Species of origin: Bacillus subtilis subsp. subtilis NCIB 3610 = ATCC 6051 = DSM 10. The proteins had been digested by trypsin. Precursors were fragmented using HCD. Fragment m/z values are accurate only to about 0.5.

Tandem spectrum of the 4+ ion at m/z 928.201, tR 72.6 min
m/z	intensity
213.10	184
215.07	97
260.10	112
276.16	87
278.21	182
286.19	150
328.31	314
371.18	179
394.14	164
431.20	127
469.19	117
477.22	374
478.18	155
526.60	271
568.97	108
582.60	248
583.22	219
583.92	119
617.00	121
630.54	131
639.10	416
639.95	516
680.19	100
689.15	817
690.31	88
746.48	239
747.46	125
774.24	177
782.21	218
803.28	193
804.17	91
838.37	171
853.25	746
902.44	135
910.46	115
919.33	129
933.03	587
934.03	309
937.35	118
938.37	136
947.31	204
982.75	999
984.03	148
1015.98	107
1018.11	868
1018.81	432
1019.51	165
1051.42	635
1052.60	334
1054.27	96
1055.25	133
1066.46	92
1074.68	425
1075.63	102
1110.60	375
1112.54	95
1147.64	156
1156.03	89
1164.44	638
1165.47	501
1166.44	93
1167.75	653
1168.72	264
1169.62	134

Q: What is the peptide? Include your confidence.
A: VPSTEEMYNIIVDALAVC(+57.02)PTDRFWVNPDC(+57.02)GLK, 98%

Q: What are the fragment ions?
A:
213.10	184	?
215.07	97	?
260.10	112	y2
276.16	87	?
278.21	182	?
286.19	150	?
328.31	314	?
371.18	179	?
394.14	164	?
431.20	127	?
469.19	117	?
477.22	374	y4
478.18	155	y4+i
526.60	271	?
568.97	108	?
582.60	248	?
583.22	219	?
583.92	119	?
617.00	121	?
630.54	131	?
639.10	416	?
639.95	516	?
680.19	100	?
689.15	817	y6
690.31	88	y6+i
746.48	239	?
747.46	125	?
774.24	177	b7
782.21	218	?
803.28	193	y7
804.17	91	y7+i
838.37	171	?
853.25	746	?
902.44	135	y8
910.46	115	?
919.33	129	b8-H2O or y24-H2O³⁺
933.03	587	y15²⁺
934.03	309	?
937.35	118	b8
938.37	136	?
947.31	204	?
982.75	999	y16²⁺
984.03	148	?
1015.98	107	?
1018.11	868	y17²⁺
1018.81	432	?
1019.51	165	?
1051.42	635	b9
1052.60	334	b9+i
1054.27	96	?
1055.25	133	?
1066.46	92	?
1074.68	425	y18²⁺
1075.63	102	?
1110.60	375	?
1112.54	95	?
1147.64	156	?
1156.03	89	?
1164.44	638	b10
1165.47	501	b10+i
1166.44	93	?
1167.75	653	y20²⁺
1168.72	264	?
1169.62	134	?

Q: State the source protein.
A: 5-methyltetrahydropteroyltriglutamate--homocysteine methyltransferase (metE, P80877), residues 702 to 733.

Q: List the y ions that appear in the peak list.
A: y2, y4, y6, y7, y8, y15, y16, y17, y18 and y20.

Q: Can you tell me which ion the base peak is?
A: m/z 982.75: y16²⁺, the last 16 residues (VCPTDRFWVNPDCGLK), charge 2+.